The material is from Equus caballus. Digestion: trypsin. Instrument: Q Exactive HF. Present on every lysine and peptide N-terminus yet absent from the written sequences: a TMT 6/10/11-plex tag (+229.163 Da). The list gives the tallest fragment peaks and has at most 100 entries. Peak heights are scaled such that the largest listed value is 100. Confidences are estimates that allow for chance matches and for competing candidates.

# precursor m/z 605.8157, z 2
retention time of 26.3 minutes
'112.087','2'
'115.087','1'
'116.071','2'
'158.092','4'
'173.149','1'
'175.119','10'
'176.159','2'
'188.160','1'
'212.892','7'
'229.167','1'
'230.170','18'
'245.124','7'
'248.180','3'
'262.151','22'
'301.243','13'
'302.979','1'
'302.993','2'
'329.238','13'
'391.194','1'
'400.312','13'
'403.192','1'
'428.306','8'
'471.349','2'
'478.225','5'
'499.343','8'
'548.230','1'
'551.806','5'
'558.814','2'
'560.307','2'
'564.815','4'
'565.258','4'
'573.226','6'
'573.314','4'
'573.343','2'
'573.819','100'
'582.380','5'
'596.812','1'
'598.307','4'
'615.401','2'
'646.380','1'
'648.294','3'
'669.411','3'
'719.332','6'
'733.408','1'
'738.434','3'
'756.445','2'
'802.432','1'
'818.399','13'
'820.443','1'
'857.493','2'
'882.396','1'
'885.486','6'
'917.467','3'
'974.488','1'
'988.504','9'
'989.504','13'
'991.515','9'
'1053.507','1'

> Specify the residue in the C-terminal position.
Arginine, R.

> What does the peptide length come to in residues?
Number of residues: 9.

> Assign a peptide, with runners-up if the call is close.
VVAM(ox)SSESR
Match probability: 99%

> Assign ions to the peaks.
immonium R-NH3	112.09
y1-NH3	158.09
y1	175.12
whole tag	230.17
y2-NH3	245.12
y2	262.15
a1	301.24
b1	329.24
y3	391.19
a2	400.31
b2	428.31
a3	471.35
y4	478.23
b3	499.34
y5-NH3	548.23
y5	565.26
prec-CH4SO++	573.82
b4-CH4SO	582.38
prec-H2O++	596.81
b4	646.38
y6-CH4SO	648.29
b5-CH4SO	669.41
y7-CH4SO	719.33
b5	733.41
b6-CH4SO	756.45
b6-H2O	802.43
y8-CH4SO	818.40
b6	820.44
y8	882.40
b7-CH4SO	885.49

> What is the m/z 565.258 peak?
The identity of the m/z 565.258 peak is y5: the last 5 residues (SSESR), charge 1+.

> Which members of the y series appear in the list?
y1, y2, y3, y4, y5 and y8.